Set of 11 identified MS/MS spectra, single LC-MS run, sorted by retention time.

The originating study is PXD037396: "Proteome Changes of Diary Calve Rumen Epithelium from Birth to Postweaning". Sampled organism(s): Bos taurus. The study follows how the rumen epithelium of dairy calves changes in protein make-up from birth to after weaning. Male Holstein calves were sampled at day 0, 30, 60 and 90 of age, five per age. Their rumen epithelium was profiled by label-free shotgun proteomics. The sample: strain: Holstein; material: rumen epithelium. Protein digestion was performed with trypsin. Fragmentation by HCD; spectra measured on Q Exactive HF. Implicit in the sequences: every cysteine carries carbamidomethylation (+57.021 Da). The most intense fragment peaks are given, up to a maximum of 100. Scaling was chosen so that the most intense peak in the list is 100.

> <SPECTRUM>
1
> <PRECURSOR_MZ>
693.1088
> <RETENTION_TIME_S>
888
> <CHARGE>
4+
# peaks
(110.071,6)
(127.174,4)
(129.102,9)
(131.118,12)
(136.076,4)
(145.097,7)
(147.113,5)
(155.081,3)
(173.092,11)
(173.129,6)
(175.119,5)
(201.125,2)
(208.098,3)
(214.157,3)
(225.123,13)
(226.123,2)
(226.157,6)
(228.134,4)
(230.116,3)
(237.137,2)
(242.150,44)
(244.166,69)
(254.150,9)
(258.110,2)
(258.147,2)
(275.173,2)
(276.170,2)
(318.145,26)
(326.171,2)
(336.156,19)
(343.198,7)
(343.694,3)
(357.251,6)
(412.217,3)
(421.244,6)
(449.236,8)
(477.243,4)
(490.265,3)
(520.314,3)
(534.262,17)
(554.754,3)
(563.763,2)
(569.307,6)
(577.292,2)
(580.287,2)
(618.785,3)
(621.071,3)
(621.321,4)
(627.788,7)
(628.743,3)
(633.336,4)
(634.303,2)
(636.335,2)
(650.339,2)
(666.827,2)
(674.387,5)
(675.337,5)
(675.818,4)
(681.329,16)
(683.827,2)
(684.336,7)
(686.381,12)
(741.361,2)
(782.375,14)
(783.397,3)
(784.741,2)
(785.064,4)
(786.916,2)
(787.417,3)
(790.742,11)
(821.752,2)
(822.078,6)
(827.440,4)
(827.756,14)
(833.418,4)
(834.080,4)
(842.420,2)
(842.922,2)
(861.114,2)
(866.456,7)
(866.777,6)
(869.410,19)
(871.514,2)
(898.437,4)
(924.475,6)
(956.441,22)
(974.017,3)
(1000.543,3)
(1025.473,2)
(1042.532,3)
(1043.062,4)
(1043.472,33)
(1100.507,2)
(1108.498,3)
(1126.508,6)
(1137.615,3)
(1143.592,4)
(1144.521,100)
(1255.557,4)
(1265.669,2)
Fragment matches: 244.166 is a3 | 686.381 is y6 | 173.092 is b2 | 790.742 is y21+++ | 129.102 is y1-H2O | 254.150 is b3-H2O | 145.097 is a2 | 866.456 is y23+++ | 110.071 is imm. H | 924.475 is y16++ | 147.113 is y1 | 633.336 is y11++ | 833.418 is y22+++ | 490.265 is y4 | 155.081 is b2-H2O | 412.217 is int EGKP | 974.017 is y17++ | 1042.532 is b19++ | 1000.543 is y9 | 343.694 is y6++ | 787.417 is y14++ 13C | 258.147 is y2-NH3 | 871.514 is y8 | 842.922 is y15-NH3++ 13C | 275.173 is y2 | 1265.669 is y11 | 786.916 is y14++ | 842.420 is y15-NH3++
Match: ATVQGTQHVFQHAVHQEGKPVTNQK, 0.98
Backbone bonds with an ion: 13 of 24
Organism: Bos taurus
Measured neutral mass: 2768.406 Da

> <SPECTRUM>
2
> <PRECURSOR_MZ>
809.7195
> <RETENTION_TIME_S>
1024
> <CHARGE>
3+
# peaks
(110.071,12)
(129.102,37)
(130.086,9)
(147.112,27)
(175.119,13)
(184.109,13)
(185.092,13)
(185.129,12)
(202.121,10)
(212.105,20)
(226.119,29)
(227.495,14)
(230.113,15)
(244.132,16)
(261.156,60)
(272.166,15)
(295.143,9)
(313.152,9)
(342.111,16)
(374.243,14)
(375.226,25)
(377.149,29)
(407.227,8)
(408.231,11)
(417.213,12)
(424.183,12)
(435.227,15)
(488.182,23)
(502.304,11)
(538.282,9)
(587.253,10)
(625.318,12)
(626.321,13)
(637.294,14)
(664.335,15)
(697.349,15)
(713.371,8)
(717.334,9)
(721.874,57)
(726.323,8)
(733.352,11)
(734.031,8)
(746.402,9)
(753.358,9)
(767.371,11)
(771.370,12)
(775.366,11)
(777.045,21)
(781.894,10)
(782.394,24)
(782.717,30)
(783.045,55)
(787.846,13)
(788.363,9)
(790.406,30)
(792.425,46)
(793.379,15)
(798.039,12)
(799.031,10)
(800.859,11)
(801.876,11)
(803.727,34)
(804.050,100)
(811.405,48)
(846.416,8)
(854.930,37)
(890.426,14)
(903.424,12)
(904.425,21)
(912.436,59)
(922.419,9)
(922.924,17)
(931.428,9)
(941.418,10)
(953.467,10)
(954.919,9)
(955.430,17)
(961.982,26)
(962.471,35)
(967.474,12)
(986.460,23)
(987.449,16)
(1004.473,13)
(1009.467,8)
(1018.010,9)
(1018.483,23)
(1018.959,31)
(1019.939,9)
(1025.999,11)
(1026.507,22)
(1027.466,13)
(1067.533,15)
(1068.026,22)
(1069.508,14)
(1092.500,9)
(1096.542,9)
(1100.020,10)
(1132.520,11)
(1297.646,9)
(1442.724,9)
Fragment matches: 804.050 is prec-NH3+++ | 261.156 is y2 | 912.436 is y15++ | 721.874 is y12++ | 129.102 is y1-H2O | 854.930 is y14++ | 803.727 is prec-H2O+++ | 1018.959 is b17-NH3++ | 790.406 is y13++ | 226.119 is int PQ | 377.149 is b3 | 147.112 is y1 | 961.982 is y16++ | 488.182 is b4-NH3 | 1026.507 is y17++ 13C | 212.105 is b2-H2O | 244.132 is y2-NH3 | 230.113 is b2 | 664.335 is y11-H2O++ | 374.243 is y3 | 1027.466 is b17++ | 110.071 is imm. H | 903.424 is y15-H2O++ | 502.304 is y4 | 1025.999 is y17++ | 733.352 is y18+++ | 1132.520 is b19-NH3++ | 781.894 is y13-NH3++ | 587.253 is b5-NH3 | 202.121 is a2 | 953.467 is y16-NH3++ | 130.086 is y1-NH3 | 313.152 is b3-CH4SO | 954.919 is b16-NH3++ | 1442.724 is y12 | 846.416 is y7-NH3 | 713.371 is y12-NH3++
Match: QTM[Oxidation]QVDEHPRPQTTMEQLNK, 0.99
Backbone bonds with an ion: 11 of 19
Organism: Bos taurus
Measured neutral mass: 2426.137 Da

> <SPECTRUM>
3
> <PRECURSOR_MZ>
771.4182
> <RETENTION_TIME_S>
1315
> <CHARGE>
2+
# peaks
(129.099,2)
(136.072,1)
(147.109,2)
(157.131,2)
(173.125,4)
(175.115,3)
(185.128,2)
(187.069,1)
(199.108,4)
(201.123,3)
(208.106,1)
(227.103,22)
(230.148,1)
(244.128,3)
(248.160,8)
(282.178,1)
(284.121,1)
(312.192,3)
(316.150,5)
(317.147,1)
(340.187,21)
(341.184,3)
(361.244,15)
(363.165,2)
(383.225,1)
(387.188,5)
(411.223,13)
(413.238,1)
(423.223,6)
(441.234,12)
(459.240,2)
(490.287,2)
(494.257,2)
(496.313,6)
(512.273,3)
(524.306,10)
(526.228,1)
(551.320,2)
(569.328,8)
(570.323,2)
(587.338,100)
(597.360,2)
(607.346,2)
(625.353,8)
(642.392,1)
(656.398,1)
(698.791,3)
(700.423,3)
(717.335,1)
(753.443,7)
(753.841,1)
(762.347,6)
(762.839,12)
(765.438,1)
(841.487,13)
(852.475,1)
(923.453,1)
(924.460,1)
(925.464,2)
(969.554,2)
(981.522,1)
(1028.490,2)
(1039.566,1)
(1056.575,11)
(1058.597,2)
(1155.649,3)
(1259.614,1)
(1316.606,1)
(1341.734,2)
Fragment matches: 841.487 is y7 | 1056.575 is y9 | 569.328 is y10-H2O++ | 316.150 is b3 | 387.188 is b4 | 173.125 is a2 | 1155.649 is y10 | 201.123 is b2 | 969.554 is y8 | 1039.566 is y9-NH3
Match: SLDAVSQPAQELKR, 0.90
Backbone bonds with an ion: 6 of 13
Organism: Bos taurus
Measured neutral mass: 1540.822 Da

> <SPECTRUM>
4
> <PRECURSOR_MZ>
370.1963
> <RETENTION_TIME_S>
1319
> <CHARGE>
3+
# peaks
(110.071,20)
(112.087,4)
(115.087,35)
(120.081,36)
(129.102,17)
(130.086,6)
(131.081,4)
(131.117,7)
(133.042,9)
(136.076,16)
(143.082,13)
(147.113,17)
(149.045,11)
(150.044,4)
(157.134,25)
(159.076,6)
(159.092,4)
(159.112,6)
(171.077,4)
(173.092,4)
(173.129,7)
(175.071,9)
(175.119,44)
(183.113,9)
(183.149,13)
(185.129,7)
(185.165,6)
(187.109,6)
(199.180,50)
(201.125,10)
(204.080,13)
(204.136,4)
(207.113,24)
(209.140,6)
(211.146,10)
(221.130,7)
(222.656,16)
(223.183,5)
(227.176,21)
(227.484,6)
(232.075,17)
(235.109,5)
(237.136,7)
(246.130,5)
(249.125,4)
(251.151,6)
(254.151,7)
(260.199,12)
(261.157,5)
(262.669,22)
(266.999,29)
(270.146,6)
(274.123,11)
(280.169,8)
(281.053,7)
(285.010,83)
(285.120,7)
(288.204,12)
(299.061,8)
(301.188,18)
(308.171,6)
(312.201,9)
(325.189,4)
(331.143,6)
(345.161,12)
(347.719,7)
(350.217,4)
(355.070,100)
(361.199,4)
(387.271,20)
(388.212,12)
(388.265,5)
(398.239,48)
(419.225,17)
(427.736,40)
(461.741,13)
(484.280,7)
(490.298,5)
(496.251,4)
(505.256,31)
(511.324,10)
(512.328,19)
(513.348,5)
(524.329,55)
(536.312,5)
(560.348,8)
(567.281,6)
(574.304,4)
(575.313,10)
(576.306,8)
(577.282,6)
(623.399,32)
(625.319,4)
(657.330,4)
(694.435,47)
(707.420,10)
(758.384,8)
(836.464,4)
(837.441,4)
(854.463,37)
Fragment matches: 175.119 is y1 | 120.081 is imm. F | 505.256 is y8++ | 222.656 is y3++ | 461.741 is y7++ | 758.384 is y6-NH3 | 280.169 is y4++ | 187.109 is b2 | 159.112 is a2 | 496.251 is y8-H2O++ | 112.087 is imm. R-NH3 | 657.330 is y5-NH3
Match: VSFTDDIRR, 0.90
Backbone bonds with an ion: 5 of 8
Organism: Bos taurus
Measured neutral mass: 1107.567 Da
Probably co-isolated: AALCAVHVIR/3 at m/z 370.55, with 143.082 is b2 | 288.204 is y2 | 387.271 is y3 | 524.329 is y4 | 623.399 is y5 | 694.435 is y6 | 854.463 is y7

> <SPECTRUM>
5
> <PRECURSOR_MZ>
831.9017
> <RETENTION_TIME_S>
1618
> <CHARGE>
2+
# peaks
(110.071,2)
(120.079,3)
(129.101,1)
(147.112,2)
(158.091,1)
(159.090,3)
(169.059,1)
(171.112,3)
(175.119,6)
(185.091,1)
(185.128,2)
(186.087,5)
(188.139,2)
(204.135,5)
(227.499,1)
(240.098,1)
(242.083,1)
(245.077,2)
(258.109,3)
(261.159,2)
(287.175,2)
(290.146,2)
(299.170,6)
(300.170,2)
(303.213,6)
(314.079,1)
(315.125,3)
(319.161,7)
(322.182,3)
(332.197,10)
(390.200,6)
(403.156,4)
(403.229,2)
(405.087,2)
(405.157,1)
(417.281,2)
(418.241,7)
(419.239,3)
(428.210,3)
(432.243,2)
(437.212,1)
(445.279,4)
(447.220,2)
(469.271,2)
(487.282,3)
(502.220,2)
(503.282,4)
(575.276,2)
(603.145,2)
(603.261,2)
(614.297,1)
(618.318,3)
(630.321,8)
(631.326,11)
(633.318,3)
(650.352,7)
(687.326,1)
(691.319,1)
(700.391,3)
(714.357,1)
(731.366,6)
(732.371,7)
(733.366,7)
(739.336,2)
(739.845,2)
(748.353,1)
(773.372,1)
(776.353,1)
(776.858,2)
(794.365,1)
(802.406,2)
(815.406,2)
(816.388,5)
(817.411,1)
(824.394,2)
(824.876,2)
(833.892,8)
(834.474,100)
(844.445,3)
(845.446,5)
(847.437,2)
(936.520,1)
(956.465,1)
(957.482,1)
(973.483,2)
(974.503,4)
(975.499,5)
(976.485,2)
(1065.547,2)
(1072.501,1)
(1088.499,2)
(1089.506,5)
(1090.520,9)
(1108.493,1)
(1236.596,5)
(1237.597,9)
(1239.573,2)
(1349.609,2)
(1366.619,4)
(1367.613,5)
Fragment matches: 630.321 is y5 | 418.241 is y3 | 731.366 is y6 | 303.213 is y2 | 299.170 is b3 | 171.112 is b2 | 428.210 is b4 | 844.445 is y7 | 120.079 is imm. F | 1088.499 is y9 | 973.483 is y8 | 575.276 is b5 | 147.112 is y1 | 956.465 is y8-NH3 | 129.101 is y1-H2O
Match: LGQEFDEITPDDRK, 0.90
Backbone bonds with an ion: 11 of 13
Organism: Bos taurus
Measured neutral mass: 1661.789 Da

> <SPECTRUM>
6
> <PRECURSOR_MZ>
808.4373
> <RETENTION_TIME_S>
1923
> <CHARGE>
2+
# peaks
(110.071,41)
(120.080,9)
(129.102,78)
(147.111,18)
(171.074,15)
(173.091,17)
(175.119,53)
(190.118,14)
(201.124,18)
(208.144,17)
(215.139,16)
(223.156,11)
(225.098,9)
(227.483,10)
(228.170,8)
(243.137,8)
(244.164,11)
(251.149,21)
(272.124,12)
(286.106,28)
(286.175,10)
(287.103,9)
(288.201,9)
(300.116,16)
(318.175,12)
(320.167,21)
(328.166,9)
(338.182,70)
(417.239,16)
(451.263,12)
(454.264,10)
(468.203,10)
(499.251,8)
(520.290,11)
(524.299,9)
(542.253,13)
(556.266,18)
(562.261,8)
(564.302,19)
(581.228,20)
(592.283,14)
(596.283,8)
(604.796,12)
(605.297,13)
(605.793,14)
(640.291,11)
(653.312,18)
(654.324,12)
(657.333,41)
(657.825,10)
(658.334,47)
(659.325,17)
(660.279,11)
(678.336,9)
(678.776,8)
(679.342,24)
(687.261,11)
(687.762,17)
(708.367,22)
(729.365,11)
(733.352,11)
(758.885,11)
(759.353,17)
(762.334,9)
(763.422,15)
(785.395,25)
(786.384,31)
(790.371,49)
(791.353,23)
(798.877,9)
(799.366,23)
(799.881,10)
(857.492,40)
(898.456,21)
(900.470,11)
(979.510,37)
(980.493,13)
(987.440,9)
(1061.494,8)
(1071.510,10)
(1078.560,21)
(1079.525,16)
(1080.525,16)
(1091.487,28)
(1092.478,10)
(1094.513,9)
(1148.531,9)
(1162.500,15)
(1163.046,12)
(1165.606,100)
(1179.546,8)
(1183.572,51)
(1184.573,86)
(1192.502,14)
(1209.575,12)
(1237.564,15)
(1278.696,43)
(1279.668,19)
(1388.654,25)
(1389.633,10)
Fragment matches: 1165.606 is y11 | 338.182 is b3 | 175.119 is y1 | 1278.696 is y12 | 110.071 is imm. H | 979.510 is y9 | 708.367 is y13++ | 320.167 is b3-H2O | 1078.560 is y10 | 201.124 is b2 | 763.422 is y7 | 451.263 is b4 | 520.290 is b5-H2O | 288.201 is y2
Match: LSHLSVTDVTTSSLR, 0.99
Backbone bonds with an ion: 8 of 14
Measured neutral mass: 1614.860 Da

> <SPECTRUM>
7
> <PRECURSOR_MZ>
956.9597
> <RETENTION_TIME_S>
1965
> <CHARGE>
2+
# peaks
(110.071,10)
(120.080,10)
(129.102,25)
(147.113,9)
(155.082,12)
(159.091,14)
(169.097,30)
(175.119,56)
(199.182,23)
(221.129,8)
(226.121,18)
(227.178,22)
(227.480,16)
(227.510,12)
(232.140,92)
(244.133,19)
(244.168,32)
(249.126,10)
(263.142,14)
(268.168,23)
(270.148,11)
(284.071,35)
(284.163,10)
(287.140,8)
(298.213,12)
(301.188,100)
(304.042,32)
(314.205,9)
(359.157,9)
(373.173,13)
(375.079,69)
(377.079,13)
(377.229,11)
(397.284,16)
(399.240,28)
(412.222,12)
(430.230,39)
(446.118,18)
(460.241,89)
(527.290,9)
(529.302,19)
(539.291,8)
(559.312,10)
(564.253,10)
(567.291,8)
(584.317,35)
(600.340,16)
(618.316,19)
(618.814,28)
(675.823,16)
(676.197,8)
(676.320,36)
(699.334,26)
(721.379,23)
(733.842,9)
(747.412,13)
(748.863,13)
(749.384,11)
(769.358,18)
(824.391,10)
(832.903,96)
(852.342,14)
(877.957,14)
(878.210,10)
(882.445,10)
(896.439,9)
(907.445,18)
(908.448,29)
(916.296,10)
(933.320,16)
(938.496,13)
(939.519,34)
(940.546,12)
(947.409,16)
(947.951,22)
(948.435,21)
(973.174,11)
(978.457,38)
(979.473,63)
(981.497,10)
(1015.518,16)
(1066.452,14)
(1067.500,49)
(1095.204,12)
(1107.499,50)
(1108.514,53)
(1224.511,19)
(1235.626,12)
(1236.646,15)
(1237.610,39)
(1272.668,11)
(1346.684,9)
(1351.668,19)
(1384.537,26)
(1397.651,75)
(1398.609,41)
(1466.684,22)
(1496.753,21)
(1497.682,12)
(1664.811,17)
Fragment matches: 832.903 is y16++ | 1397.651 is y13 | 175.119 is y1 | 1067.500 is y10 | 1237.610 is y12 | 676.320 is b6 | 584.317 is y6 | 699.334 is y13++ | 721.379 is y7 | 268.168 is int PAV | 947.951 is prec-H2O++ | 948.435 is prec-NH3++ | 1664.811 is y16 | 748.863 is y14++ | 270.148 is int TPA | 120.080 is imm. F | 249.126 is b2 | 110.071 is imm. H | 824.391 is y16-NH3++ | 527.290 is y5 | 221.129 is a2 | 567.291 is y6-NH3
Match: FTPAVCGLSCVHGPTGPR, 0.99
Backbone bonds with an ion: 9 of 17
Organism: Bos taurus
Measured neutral mass: 1911.905 Da

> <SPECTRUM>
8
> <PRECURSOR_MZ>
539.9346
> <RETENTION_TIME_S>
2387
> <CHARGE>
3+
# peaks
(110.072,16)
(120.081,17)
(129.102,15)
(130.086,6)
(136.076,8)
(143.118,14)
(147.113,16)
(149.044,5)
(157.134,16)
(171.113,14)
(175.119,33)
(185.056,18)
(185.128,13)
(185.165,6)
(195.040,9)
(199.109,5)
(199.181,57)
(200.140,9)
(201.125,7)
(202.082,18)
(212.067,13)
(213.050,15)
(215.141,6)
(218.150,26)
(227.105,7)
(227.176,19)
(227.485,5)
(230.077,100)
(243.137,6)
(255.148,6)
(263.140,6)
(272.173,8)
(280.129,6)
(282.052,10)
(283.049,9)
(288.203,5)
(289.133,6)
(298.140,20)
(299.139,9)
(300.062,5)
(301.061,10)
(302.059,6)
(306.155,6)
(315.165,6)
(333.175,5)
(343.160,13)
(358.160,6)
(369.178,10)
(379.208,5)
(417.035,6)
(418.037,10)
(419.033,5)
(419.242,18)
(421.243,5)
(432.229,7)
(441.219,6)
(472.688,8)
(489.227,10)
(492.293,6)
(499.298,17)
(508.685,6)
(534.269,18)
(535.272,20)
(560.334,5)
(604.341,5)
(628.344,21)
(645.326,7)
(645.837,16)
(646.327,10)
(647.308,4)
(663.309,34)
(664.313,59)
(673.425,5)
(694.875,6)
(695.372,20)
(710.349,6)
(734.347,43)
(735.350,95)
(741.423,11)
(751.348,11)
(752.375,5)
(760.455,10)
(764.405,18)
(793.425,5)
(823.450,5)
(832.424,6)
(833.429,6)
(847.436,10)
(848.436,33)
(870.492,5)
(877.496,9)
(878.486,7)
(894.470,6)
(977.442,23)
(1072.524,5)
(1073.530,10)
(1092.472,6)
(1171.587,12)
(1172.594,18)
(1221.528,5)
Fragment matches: 175.119 is y1 | 977.442 is y7 | 120.081 is imm. F | 110.072 is imm. H | 171.113 is b2 | 143.118 is a2 | 751.348 is y5 | 489.227 is y7++ | 136.076 is imm. Y | 1092.472 is y8 | 441.219 is y3 | 1221.528 is y9
Match: VAILEDPEFYEHR, 0.90
Backbone bonds with an ion: 7 of 12
Organism: Bos taurus
Measured neutral mass: 1616.782 Da
Probably co-isolated: DNLAEDIMR/2 at m/z 538.76, with 230.077 is b2 | 343.160 is b3 | 419.242 is y3 | 534.269 is y4 | 663.309 is y5 | 734.347 is y6 | 847.436 is y7

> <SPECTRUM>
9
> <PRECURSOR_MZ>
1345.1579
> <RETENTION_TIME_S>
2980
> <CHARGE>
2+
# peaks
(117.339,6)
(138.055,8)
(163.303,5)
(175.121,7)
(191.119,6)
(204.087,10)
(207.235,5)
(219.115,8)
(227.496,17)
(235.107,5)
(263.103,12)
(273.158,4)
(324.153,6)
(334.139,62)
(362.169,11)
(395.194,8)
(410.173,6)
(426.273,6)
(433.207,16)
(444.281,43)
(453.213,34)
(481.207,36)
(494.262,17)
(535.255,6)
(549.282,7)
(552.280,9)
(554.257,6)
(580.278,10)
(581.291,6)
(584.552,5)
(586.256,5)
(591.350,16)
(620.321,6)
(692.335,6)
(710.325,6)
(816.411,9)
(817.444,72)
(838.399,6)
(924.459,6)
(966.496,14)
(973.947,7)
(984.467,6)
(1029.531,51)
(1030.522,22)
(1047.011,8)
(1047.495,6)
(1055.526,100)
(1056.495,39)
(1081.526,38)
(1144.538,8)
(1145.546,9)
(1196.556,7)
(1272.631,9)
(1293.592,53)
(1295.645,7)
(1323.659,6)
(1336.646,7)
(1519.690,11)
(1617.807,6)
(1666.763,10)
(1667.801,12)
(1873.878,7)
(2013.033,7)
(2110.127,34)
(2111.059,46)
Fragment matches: 1055.526 is y19++ | 817.444 is y7 | 334.139 is b3 | 1029.531 is y9 | 444.281 is y4 | 481.207 is b4 | 453.213 is a4 | 494.262 is int PPEAV | 591.350 is y5 | 263.103 is int FD | 362.169 is int DFV | 580.278 is b5 | 552.280 is a5 | 1272.631 is y11 | 1145.546 is y10 13C | 1047.011 is y19-NH3++ | 219.115 is b2 | 395.194 is int PPEA | 1144.538 is y10 | 1336.646 is prec-NH3++ | 324.153 is int PPE | 426.273 is y4-H2O | 410.173 is int FDF | 191.119 is a2 | 692.335 is y12-NH3++ | 581.291 is int PPEAVS | 235.107 is int FD-CO
Match: AFDFVPPEAVSEQKDPDPEFPTVK, 0.90
Backbone bonds with an ion: 10 of 23
Organism: Bos taurus
Measured neutral mass: 2688.301 Da

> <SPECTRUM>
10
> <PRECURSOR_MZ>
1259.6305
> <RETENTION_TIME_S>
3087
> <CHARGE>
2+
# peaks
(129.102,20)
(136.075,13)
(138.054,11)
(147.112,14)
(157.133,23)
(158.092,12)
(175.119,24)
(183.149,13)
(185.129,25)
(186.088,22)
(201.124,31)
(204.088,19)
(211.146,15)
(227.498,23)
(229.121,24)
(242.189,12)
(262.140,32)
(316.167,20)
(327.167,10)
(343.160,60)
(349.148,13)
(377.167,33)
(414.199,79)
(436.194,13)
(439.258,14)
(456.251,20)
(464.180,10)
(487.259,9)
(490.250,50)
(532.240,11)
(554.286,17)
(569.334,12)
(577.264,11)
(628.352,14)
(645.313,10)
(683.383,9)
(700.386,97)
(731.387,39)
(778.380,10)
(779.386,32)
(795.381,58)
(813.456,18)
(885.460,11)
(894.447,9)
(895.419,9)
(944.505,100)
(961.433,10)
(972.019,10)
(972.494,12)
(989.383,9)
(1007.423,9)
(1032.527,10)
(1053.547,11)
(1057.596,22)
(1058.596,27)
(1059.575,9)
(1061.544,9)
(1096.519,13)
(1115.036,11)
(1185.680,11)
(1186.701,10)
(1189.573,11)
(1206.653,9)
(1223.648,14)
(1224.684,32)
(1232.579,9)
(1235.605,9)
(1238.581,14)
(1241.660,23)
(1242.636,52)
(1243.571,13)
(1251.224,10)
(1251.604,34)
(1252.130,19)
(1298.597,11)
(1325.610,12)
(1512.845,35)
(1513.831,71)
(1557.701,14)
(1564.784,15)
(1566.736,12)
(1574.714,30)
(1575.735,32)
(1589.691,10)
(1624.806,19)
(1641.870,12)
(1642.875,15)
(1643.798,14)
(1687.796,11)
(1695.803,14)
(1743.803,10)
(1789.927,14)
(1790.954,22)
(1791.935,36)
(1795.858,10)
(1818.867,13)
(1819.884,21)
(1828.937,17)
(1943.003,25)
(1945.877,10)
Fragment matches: 944.505 is y8 | 700.386 is y6 | 414.199 is b4 | 343.160 is b3 | 490.250 is y4 | 1512.845 is y13 | 377.167 is y3 | 262.140 is y2 | 201.124 is a2 | 1574.714 is b14 | 1058.596 is y9 13C | 229.121 is b2 | 1057.596 is y9 | 1819.884 is b16 13C | 129.102 is y1-H2O | 1642.875 is y14 13C | 147.112 is y1 | 439.258 is int PIID | 1557.701 is b14-NH3 | 1818.867 is b16 | 136.075 is imm. Y | 349.148 is int NAY | 1641.870 is y14 | 577.264 is b5 | 1185.680 is y10 | 464.180 is int YNGE | 989.383 is b9-NH3
Match: DINAYNGEEPTEKLPFPIIDDK, 0.90
Backbone bonds with an ion: 14 of 21
Organism: Bos taurus
Measured neutral mass: 2517.246 Da

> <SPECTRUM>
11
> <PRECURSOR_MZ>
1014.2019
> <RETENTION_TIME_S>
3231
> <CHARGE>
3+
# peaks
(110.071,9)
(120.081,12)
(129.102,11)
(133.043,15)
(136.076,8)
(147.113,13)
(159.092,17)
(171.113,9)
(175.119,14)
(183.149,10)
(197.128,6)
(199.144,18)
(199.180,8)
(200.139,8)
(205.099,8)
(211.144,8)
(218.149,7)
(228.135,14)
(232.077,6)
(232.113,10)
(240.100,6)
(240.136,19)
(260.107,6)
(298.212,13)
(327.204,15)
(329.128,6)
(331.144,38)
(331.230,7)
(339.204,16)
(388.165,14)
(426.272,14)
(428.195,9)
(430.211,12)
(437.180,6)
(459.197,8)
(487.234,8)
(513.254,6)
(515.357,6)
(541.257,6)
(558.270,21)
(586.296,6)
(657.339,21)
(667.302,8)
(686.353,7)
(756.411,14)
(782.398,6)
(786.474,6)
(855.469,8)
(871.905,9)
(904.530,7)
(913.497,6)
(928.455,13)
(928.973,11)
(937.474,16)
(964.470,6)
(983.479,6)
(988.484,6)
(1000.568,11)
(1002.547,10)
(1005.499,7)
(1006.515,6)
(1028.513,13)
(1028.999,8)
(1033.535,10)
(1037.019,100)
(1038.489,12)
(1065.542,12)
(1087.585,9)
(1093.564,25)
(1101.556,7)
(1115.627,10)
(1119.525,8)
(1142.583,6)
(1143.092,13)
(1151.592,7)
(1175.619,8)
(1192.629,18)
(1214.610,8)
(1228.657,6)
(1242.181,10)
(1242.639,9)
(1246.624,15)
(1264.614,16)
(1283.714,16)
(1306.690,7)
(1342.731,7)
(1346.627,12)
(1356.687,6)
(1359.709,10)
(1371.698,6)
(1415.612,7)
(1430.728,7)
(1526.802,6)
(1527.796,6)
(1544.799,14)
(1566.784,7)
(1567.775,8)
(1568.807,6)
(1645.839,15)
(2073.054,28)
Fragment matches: 1037.019 is y19++ | 331.144 is b3 | 2073.054 is y19 | 1093.564 is y20++ | 558.270 is b5 | 657.339 is b6 | 1192.629 is y22++ | 1645.839 is y15 | 133.043 is imm. C(cam) | 1246.624 is y11 | 327.204 is int VQV | 756.411 is b7 | 426.272 is int VQVV | 388.165 is int CVQ | 1544.799 is y14 | 147.113 is y1 | 1028.513 is y19-NH3++ | 1143.092 is y21++ | 298.212 is int VVV | 430.211 is b4 | 129.102 is y1-H2O | 1359.709 is y12 | 1242.181 is y23++ | 428.195 is int IPCG | 171.113 is b2 | 855.469 is b8 | 200.139 is y2-H2O | 487.234 is int CVQV | 218.149 is y2 | 1430.728 is y13 | 331.230 is y3 | 1527.796 is y14-H2O 13C | 786.474 is y7 | 988.484 is y18++ | 515.357 is y5 | 1526.802 is y14-H2O | 1142.583 is y10-NH3
Match: VACVQVVVIPCGITNALSEEDRDALLAK, 0.99
Backbone bonds with an ion: 19 of 27
Organism: Bos taurus
Measured neutral mass: 3039.584 Da